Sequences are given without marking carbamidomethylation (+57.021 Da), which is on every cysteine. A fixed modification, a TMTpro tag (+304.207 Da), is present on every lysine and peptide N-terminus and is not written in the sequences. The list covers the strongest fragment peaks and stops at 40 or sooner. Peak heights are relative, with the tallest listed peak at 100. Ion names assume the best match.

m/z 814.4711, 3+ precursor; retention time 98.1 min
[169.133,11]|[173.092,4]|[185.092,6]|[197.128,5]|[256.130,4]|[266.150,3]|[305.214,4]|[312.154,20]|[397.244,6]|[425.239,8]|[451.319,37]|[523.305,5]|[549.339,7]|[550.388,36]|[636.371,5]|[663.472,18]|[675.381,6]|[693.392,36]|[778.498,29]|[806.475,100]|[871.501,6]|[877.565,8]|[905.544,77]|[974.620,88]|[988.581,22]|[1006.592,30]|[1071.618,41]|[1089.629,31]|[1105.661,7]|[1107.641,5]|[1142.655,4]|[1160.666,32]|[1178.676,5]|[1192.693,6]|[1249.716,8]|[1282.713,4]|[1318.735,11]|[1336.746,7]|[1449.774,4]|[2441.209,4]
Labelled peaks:
| m/z | ion |
|---|---|
| 451.319 | y1 +K |
| 550.388 | y2 +V |
| 663.472 | y3 +I |
| 778.498 | y4 +D |
| 877.565 | y5 +V |
| 974.620 | y6 +P |
| 1105.661 | y7 +M |
| 1192.693 | y8 +S |
| 549.339 | b2 +MI |
| 636.371 | b3 +S |
| 693.392 | b4 +G |
| 806.475 | b5 +L |
| 905.544 | b6 +V |
| 1006.592 | b7 +T |
| 1107.641 | b8 +T |
| 1178.676 | b9 +A |
| 1249.716 | b10 +A |
| 1336.746 | b11 +S |
| 675.381 | b4-18 |
| 988.581 | b7-18 |
| 1089.629 | b8-18 |
| 1160.666 | b9-18 |
| 1318.735 | b11-18 |
| 1449.774 | b12-18 |
| 169.133 | int. PV-28 |
| 173.092 | int. TA |
| 197.128 | int. PV |
| 312.154 | int. PVD |
| 425.239 | int. PVDI |
| 305.214 | whole tag |
Peptide: MISGLVTTAASMPVDIVK [secure]
PTMs: only the fixed ones
Molecular formula: C96[13C]14H191N21[15N]4O31S2
Bonds covered: 16 of 17
Protein: Mitochondrial 2-oxoglutarate/malate carrier protein (Slc25a11, P97700)
Organism: Rattus norvegicus
Stretches of unproven order: M1-I2

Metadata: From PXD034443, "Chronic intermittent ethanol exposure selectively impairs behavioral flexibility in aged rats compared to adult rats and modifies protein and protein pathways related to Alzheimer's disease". Species: Rattus norvegicus. Experimental condition: material: hippocampus; time: aged (70 weeks old at start); tmt mix: ethanol gavage and water gavage rats; fraction: 19. Proteins were digested with trypsin. MS/MS acquired on Q Exactive HF.